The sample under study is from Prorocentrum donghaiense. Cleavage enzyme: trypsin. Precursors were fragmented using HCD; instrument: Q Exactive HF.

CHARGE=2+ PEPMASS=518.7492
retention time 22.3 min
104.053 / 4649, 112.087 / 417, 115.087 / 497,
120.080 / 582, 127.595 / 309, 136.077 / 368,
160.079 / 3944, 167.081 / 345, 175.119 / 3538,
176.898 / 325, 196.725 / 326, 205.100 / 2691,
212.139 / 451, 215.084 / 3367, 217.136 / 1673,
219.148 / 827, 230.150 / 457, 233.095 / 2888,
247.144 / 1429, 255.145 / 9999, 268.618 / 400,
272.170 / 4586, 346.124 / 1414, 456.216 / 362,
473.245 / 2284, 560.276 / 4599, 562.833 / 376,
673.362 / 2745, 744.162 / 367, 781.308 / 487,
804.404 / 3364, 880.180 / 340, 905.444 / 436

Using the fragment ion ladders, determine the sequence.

Converting the precursor at m/z 518.7492 (2+) to neutral mass gives 1035.484 Da.

y series read C-terminus first; origin at water plus a proton (19.018):
y1 175.119: +156.101 = R
y? 473.245: +298.126 = a stretch of undetermined residues
y? 560.276: +87.031 = S
y? 673.362: +113.086 = L/I
y? 804.404: +131.042 = M
y? 905.444: +101.040 = T
Gap between the last y ion and the whole peptide (MH+): 131.05 = M

The steps fix MTMLS{298.126}R, where a mass stands for residues that they leave open. I and L are not distinguished.

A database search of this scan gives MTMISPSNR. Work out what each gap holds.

PSN weighs 298.128, for the gap of 298.126.
The whole peptide comes to 1035.484 Da, against 1035.484 measured.

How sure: 99%
Identified fragments: imm M (104.053), imm R-NH3 (112.087), y1 (175.119), a2 (205.100), b2-H2O (215.084), b2 (233.095), b3-H2O (346.124), y4-NH3 (456.216), y4 (473.245), y5 (560.276), y6 (673.362), y7 (804.404), y8 (905.444)